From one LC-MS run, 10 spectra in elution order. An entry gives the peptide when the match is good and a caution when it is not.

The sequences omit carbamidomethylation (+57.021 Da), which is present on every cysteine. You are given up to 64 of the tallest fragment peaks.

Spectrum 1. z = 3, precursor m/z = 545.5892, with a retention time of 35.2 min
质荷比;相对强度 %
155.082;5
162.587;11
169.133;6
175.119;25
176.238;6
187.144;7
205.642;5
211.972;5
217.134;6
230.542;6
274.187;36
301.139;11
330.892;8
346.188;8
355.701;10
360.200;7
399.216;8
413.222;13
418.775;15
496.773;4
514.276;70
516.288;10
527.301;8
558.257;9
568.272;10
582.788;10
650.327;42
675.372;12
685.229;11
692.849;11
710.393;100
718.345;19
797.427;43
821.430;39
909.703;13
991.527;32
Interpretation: ATANS[+79.9663]VDVSPVTTHR
Probability correct: 0.65
Runners-up: AT[+79.9663]ANSVDVSPVTTHR - 0.25
Peak annotations (first sequence): 155.082 is b2-H2O, 175.119 is y1, 355.701 is y6++, 399.216 is y7++, 413.222 is y3, 514.276 is y4, 710.393 is y6, 797.427 is y7

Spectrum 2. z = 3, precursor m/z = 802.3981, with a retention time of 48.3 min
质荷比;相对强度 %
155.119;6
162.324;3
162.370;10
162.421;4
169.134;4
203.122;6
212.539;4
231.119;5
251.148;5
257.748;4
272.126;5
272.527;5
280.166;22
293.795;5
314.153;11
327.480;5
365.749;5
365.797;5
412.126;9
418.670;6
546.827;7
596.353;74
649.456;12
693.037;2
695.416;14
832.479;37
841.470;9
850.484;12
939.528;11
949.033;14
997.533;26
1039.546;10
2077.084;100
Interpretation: VMT[+79.9663]PVTSGKTS[+79.9663]PVKHVPQPVR
Probability correct: 0.50
Runners-up: VMT[+79.9663]PVTS[+79.9663]GKTSPVKHVPQPVR - 0.15; VMT[+79.9663]PVTSGKT[+79.9663]SPVKHVPQPVR - 0.10; VMT[+79.9663]PVT[+79.9663]SGKTSPVKHVPQPVR - 0.10
Peak annotations (first sequence): 203.122 is a2, 231.119 is b2, 314.153 is b3-H3PO4, 412.126 is b3, 596.353 is y5, 695.416 is y6, 832.479 is y7, 850.484 is y16-H3PO4++, 997.533 is y18++, 2077.084 is y19-H3PO4

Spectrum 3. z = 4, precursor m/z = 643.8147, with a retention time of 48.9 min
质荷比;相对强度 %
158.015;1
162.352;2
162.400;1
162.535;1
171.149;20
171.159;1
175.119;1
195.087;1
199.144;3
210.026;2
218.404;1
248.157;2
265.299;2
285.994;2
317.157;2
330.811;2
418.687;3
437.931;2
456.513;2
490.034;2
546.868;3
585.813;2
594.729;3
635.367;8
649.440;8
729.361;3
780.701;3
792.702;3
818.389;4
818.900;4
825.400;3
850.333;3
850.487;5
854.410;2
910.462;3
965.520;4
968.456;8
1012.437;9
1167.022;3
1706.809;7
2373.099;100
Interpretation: VVSTGGHDLASGEFSYDSKANKFR
Probability correct: 0.90
Runners-up: none found
Peak annotations: 171.149 is a2, 175.119 is y1, 199.144 is b2, 635.367 is y5, 729.361 is y20+++, 818.389 is y14++, 850.487 is y7, 910.462 is y16++, 965.520 is y8, 1706.809 is y15

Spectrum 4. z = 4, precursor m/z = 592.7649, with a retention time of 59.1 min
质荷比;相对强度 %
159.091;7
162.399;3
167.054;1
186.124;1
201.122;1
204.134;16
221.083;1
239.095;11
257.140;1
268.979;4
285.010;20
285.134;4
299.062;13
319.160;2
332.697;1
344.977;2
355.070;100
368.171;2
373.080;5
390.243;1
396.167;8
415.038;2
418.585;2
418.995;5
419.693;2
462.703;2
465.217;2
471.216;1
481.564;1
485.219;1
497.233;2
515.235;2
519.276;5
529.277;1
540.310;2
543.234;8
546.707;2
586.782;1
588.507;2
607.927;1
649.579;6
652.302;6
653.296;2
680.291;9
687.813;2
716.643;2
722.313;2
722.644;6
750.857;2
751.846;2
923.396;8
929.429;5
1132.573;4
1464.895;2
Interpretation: [-17.0265]-QFHFHWGASDDKGSEHTVDGK
Probability correct: 0.99
Runners-up: none found
Peak annotations: 159.091 is imm. W, 186.124 is y2-H2O, 204.134 is y2, 319.160 is y3, 368.171 is a3, 396.167 is b3, 465.217 is y9++, 471.216 is internal-FHW, 519.276 is y5, 529.277 is y10++, 543.234 is b4, 586.782 is y11++, 588.507 is precursor-NH3++++, 652.302 is a5, 680.291 is b5, 687.813 is y13++, 722.313 is b19+++, 751.846 is y15++, 923.396 is b7, 929.429 is y9

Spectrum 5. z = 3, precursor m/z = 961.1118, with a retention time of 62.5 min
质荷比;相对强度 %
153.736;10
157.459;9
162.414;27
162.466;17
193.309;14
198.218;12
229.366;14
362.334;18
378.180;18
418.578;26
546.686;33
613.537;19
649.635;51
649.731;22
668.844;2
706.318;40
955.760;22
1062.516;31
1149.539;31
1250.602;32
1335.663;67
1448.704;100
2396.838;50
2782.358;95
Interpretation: NFSVGRQHTS[+79.9663]PAAPTTSTAALAQEACK
Probability correct: 0.40
Runners-up: NFS[+79.9663]VGRQHTSPAAPTTSTAALAQEACK - 0.15; NFSVGRQHT[+79.9663]SPAAPTTSTAALAQEACK - 0.05
Peak annotations (first sequence): 378.180 is y3, 706.318 is y6, 1062.516 is y10, 1250.602 is y12, 1335.663 is b13-H3PO4, 1448.704 is y14

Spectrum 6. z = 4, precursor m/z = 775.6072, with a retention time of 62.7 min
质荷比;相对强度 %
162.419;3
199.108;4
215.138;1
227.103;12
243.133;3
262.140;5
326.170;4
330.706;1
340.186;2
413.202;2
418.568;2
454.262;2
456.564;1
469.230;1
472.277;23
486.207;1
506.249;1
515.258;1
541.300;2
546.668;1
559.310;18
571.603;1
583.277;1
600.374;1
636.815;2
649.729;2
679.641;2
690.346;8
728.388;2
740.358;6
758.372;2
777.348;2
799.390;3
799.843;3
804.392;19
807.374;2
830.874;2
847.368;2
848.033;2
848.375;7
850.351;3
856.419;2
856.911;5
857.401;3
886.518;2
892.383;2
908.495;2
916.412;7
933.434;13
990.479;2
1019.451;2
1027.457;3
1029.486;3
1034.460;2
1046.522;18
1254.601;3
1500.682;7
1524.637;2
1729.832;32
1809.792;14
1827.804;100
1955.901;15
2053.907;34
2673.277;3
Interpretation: KTPEGSAS[+79.9663]PVQGQHGATNPELENMSPLDK
Probability correct: 0.50
Runners-up: KTPEGSASPVQGQHGAT[+79.9663]NPELENMSPLDK - 0.25; KT[+79.9663]PEGSASPVQGQHGATNPELENMSPLDK - 0.05
Peak annotations (first sequence): 199.108 is internal-TP, 215.138 is internal-EL-CO, 227.103 is internal-PE, 243.133 is internal-EL, 262.140 is y2, 326.170 is internal-PLD, 340.186 is internal-PEL, 413.202 is internal-SPLD, 454.262 is y4-H2O, 469.230 is internal-PELE, 472.277 is y4, 515.258 is y9-NH3++, 541.300 is y5-H2O, 559.310 is y5, 583.277 is b6-NH3, 636.815 is y11++, 690.346 is y6, 740.358 is b8-H3PO4, 799.390 is y15-H2O++, 804.392 is y7, 848.375 is b17-H2O++, 916.412 is y8-NH3, 933.434 is y8, 1027.457 is b20++, 1029.486 is y9-NH3, 1034.460 is b10, 1046.522 is y9, 1254.601 is y11-H2O, 1524.637 is b15-NH3, 1729.832 is b18-H3PO4, 1809.792 is b18-H2O, 1827.804 is b18, 1955.901 is b20-H3PO4, 2053.907 is b20

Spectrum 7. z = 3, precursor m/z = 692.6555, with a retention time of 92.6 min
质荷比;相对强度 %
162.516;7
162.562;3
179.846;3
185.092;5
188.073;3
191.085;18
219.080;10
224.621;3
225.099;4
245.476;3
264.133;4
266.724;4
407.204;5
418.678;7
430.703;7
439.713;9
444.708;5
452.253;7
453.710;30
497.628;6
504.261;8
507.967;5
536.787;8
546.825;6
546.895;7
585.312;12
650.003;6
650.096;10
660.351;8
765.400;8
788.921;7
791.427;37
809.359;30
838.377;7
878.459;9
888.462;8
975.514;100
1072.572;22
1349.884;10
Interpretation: SMSPHSIS[+79.9663]PPPSPEIFASK
Probability correct: 0.50
Runners-up: SMS[+79.9663]PHSISPPPSPEIFASK - 0.25; SMSPHS[+79.9663]ISPPPSPEIFASK - 0.10
Peak annotations (first sequence): 185.092 is internal-SP, 191.085 is a2, 219.080 is b2, 225.099 is internal-HS, 452.253 is y4, 453.710 is b9-H3PO4++, 536.787 is y10++, 585.312 is y11++, 791.427 is y7, 809.359 is b8-H3PO4, 878.459 is y8, 975.514 is y9, 1072.572 is y10

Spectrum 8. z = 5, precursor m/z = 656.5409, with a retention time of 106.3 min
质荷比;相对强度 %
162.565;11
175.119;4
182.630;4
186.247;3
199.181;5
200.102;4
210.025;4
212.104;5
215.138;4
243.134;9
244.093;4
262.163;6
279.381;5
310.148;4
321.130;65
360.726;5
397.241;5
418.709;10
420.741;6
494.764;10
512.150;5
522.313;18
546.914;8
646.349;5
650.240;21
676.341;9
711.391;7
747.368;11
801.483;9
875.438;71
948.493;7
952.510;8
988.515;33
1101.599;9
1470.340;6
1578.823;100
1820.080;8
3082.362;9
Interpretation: NRYEIAQILLENGADPNATDKLESTPLHR
Probability correct: 0.90
Runners-up: none found
Peak annotations: 175.119 is y1, 200.102 is internal-AQ, 212.104 is internal-PN, 215.138 is internal-EI-CO, 243.134 is internal-EI, 244.093 is internal-EN, 494.764 is b8++, 522.313 is y4, 676.341 is b5, 747.368 is b6, 875.438 is b7, 952.510 is y8, 988.515 is b8, 1101.599 is b9, 1578.823 is y14

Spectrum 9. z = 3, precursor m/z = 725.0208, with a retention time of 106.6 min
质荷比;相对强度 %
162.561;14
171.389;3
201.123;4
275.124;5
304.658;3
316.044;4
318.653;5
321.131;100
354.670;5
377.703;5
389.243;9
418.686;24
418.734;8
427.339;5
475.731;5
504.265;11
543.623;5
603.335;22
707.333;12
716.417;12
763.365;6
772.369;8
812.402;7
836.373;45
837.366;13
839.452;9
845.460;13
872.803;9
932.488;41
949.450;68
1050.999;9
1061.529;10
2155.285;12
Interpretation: HHM[+15.9949]TIAEIYESELVDIEK
Probability correct: 0.99
Runners-up: none found
Peak annotations: 275.124 is b2, 318.653 is b5++, 389.243 is y3, 418.686 is b7++, 504.265 is y4, 603.335 is y5, 707.333 is b6, 716.417 is y6, 772.369 is b7-CH4SO, 836.373 is b7, 845.460 is y7, 932.488 is y8, 949.450 is b8, 1061.529 is y9

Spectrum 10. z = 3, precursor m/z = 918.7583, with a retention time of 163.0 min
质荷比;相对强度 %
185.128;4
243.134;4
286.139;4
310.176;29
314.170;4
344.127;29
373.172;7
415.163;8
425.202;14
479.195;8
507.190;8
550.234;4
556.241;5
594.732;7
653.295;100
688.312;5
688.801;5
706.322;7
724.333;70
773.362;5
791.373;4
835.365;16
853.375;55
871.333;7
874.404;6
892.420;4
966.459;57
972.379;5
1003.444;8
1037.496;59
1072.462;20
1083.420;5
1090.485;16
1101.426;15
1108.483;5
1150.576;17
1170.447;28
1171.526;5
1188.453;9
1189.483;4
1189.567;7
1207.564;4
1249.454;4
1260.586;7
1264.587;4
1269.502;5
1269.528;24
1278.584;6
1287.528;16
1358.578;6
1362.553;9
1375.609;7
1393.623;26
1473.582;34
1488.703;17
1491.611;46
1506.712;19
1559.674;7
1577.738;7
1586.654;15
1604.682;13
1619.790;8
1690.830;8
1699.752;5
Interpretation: ELS[+79.9663]NEHVTESVADLLALEAPMDYK
Probability correct: 0.98
Runners-up: none found
Peak annotations: 185.128 is internal-LA, 243.134 is b2, 286.139 is internal-VAD, 310.176 is y2, 314.170 is internal-ALE, 344.127 is internal-PMD, 373.172 is internal-SVAD, 415.163 is internal-APMD, 425.202 is y3, 507.190 is internal-PMDY, 556.241 is y4, 594.732 is b10-H2O++, 653.295 is y5, 706.322 is y6-H2O, 724.333 is y6, 791.373 is b7-H3PO4, 835.365 is y7-H2O, 853.375 is y7, 871.333 is b7-H2O, 892.420 is b8-H3PO4, 966.459 is y8, 972.379 is b8-H2O, 1037.496 is y9, 1101.426 is b9-H2O, 1108.483 is b10-H3PO4, 1150.576 is y10, 1188.453 is b10-H2O, 1207.564 is b11-H3PO4, 1278.584 is b12-H3PO4, 1287.528 is b11-H2O, 1393.623 is b13-H3PO4, 1473.582 is b13-H2O, 1491.611 is b13, 1506.712 is b14-H3PO4, 1604.682 is b14, 1619.790 is b15-H3PO4, 1690.830 is b16-H3PO4, 1699.752 is b15-H2O

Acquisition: Source species: Carassius carassius. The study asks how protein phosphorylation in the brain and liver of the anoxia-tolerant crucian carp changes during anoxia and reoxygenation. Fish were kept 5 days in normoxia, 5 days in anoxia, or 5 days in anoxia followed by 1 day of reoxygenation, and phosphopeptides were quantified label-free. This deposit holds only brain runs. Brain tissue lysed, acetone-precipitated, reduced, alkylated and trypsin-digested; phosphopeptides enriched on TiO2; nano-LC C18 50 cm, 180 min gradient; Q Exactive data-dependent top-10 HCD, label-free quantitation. Experimental condition: material: brain; extract: phosphopeptides (TiO2 enrichment). The digesting enzyme was trypsin. Mass spectrometer used: Q Exactive.